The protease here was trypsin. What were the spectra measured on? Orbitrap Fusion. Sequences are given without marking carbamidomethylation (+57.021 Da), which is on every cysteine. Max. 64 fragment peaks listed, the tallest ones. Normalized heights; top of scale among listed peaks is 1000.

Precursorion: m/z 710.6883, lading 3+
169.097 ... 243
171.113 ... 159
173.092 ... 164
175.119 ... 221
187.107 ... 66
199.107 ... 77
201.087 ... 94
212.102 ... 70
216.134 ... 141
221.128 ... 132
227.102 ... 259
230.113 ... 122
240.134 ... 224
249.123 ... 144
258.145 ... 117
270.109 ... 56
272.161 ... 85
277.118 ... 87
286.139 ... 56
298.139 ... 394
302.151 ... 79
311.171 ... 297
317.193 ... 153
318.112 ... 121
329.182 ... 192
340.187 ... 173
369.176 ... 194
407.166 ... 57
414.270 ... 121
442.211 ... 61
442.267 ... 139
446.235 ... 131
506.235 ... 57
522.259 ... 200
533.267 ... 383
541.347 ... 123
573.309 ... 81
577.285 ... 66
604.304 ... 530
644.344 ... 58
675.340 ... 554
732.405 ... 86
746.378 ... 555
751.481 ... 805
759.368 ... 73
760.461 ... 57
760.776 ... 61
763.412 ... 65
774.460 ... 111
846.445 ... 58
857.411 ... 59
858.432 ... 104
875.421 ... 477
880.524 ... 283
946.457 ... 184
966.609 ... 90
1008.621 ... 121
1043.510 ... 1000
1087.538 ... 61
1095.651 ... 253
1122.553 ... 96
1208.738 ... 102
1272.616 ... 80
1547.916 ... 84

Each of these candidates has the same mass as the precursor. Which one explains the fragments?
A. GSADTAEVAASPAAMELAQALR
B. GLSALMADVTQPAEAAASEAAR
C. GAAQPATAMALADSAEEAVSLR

Choose B, GLSALMADVTQPAEAAASEAAR.

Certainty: high
Peak identities:
mz,ion
175.119,y1
317.193,y3
446.235,y4
533.267,y5
604.304,y6
675.340,y7
746.378,y8
875.421,y9
946.457,y10
1043.510,y11
522.259,y11 2+
1272.616,y13
171.113,b2
258.145,b3
329.182,b4
442.267,b5
573.309,b6
644.344,b7
759.368,b8
858.432,b9
1087.538,b11
857.411,y9-H2O
577.285,y12-H2O 2+
240.134,b3-H2O
311.171,b4-H2O
414.270,a5
169.097,internal PA
201.087,internal AE
212.102,internal TQ-H2O
230.113,internal TQ
272.161,internal LSA
286.139,internal ADV
298.139,internal PAE
318.112,internal MAD
369.176,internal PAEA
Looks chimeric with: ATFENPGDHVLLPEIISKEPLGPLVR, 4+, precursor 711.14. Ions: b2 173.092, y5 541.347, y7 751.481, y8 880.524, y9 1008.621, y10 1095.651, y11 1208.738, y14 1547.916